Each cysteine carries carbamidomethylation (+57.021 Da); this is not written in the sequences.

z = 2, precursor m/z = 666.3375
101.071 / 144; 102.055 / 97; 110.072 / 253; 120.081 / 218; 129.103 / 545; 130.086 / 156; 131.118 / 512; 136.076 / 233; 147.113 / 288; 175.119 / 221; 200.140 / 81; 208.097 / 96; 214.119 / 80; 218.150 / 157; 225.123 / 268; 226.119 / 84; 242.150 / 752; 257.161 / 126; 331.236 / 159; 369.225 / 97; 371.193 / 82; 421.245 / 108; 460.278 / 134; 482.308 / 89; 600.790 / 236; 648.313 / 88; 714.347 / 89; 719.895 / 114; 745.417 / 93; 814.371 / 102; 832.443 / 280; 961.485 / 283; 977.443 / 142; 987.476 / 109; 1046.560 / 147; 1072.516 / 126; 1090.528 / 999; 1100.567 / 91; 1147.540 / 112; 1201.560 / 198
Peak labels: y9 1090.528, b3 242.150, y11-H2O++ 600.790, imm. Y 136.076, y1 175.119, y11-NH3 1201.560, y8 977.443, y9-H2O 1072.516, y10 1147.540, y7 814.371, y3 369.225, imm. E 102.055
ID: IAGLYNDSEPPR (confidence 99%)
Elemental formula: C58H90N16O20
Monoisotopic mass: 1330.6517 Da
Explained intensity: 40%
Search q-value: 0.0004
Organism: Homo sapiens
Precursor neutral mass: 1330.660 Da
Order not shown by the fragments: I1-A2, N6-E9

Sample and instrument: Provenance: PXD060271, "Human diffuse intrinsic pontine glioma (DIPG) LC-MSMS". Organism(s): Homo sapiens. Recorded for this sample: material: cells; extract: anti-Flag immunoprecipitation. Enzymatic digestion was performed using trypsin. Acquisition details: instrument Q Exactive HF, fragmentation HCD.